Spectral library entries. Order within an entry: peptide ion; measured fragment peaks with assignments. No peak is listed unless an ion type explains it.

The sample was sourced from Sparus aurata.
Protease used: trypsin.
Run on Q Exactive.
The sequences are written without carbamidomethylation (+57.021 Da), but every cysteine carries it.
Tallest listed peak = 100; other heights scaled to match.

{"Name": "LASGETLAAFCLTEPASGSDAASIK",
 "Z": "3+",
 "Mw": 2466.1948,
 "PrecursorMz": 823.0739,
 "data": {"185.126": [14, "b2+"], "201.122": [17, "y4-NH3++"], "260.195": [10, "y2+"], "347.226": [16, "y3+"], "489.299": [10, "y5+"], "502.252": [22, "y11++"], "743.389": [10, "b8+"], "748.380": [18, "y8+"], "814.423": [19, "b9+"], "835.408": [36, "y9+"], "906.452": [21, "y10+"], "1003.499": [100, "y11+"], "1132.538": [12, "y12+"], "1233.585": [14, "y13+"]}}
Probability: 99%